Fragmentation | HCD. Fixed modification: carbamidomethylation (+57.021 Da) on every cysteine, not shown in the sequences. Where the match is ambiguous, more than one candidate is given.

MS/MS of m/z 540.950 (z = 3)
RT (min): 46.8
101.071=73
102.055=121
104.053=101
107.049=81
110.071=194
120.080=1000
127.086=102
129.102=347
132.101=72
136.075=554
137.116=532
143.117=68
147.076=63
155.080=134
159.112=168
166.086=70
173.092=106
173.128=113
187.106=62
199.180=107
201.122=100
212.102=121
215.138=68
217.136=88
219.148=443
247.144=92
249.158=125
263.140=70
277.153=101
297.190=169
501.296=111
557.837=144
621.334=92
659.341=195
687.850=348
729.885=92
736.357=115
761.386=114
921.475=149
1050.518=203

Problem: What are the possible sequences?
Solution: VFGPGIEGKDVFREA
Reliability: 0.99
Runners-up: none

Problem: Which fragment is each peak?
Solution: 120.080 immonium F, 219.148 a2, 687.850 y13++, 1050.518 y9, 659.341 y12++, 921.475 y8, 102.055 immonium E, 212.102 int GPG, 736.357 y6, 761.386 y14++, 247.144 b2, 621.334 y5